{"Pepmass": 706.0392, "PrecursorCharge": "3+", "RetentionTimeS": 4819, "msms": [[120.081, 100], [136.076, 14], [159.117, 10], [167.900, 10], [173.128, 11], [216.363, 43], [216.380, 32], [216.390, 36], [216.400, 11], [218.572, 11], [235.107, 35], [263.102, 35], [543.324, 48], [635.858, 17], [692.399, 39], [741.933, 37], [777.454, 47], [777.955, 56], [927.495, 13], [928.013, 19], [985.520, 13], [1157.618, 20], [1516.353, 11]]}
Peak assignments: 543.324 [y5] | 1157.618 [y10] | 635.858 [y11(2+)] | 692.399 [y12(2+)] | 741.933 [y13(2+)] | 777.454 [y14(2+)] | 263.102 [b2] | 235.107 [a2] | 120.081 [imm(F)] | 777.955 [y14(2+)+i]
Sequence: FDDNAAVIIDDKKQPIGTR
Certainty: high, 90%
Modified residues: none | Elemental formula: C92H150N26O31 | Theoretical neutral mass: 2115.0960 Da | Intensity explained: 65% | Measured neutral mass: 2115.096 Da

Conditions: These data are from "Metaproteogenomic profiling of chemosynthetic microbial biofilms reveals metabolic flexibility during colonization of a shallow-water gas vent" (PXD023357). Conditions of this sample: organism: microbial mat metagenome (Epsilon- and Gammaproteobacteria); material: filamentous microbial biofilm; setting: shallow-water marine gas vent, about 3 m depth; extract: total protein, Laemmli buffer and urea, in-gel trypsin digest; method: label-free nanoLC-MS/MS, C18, Q Exactive HF, data-dependent acquisition. The sample was digested using trypsin.